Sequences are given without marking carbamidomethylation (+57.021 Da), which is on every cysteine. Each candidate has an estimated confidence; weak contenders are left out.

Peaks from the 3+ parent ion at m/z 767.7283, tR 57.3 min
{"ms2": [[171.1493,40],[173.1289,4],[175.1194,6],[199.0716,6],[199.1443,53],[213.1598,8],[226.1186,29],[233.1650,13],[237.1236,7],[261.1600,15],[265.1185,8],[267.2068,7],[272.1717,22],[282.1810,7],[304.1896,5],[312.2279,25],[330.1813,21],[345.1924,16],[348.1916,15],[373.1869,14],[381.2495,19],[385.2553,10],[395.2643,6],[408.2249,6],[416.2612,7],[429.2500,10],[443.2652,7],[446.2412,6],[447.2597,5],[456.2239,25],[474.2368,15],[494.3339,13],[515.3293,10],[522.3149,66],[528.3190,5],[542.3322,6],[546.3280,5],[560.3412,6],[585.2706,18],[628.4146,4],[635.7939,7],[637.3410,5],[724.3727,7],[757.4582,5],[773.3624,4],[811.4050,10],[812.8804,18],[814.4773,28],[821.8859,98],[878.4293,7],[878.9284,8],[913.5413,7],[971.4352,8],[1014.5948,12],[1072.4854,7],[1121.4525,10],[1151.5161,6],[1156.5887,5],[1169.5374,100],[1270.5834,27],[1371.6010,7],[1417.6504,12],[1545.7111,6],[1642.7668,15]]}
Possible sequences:
1. VVLFSLPGAFTPTCSSN[+0.9840]HLPR [0.99]
Modifications: deamidation on N17 | Chemical formula: C104H161N27O30S | Calculated mass: 2300.1623 Da | Explained intensity: 74%
Ions assigned: {"175.12": "y1", "272.17": "y2", "385.26": "y3", "522.31": "y4", "637.34": "y5", "724.37": "y6", "811.41": "y7", "971.44": "y8", "1072.49": "y9", "1169.54": "y10", "585.27": "y10^2", "1270.58": "y11", "635.79": "y11^2", "1417.65": "y12", "1545.71": "y14", "773.36": "y14^2", "1642.77": "y15", "821.89": "y15^2", "878.43": "y16^2", "199.14": "b2", "312.23": "b3", "546.33": "b5", "1151.52": "y10-H2O", "812.88": "y15-H2O^2", "528.32": "b5-H2O", "171.15": "a2", "213.16": "int(VL)", "226.12": "int(PGA)", "233.17": "int(LF-CO)", "261.16": "int(LF)", "330.18": "int(LFS-H2O)", "348.19": "int(LFS)", "373.19": "int(PGAF)", "447.26": "int(VLFS)", "474.24": "int(PGAFT)", "878.93": "y16^2 isotope"}

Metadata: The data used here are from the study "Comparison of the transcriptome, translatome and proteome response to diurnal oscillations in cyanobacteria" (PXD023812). Sample species: Synechocystis sp. PCC 6803 substr. GT-I. Sample conditions: strain: PCC 6803 substrain GT-I; material: cells; medium: BG-11; setting: turbidostat photobioreactor, artificial day-night light regime, 7% CO2. The proteins had been digested by trypsin. Instrument: Q Exactive HF, HCD.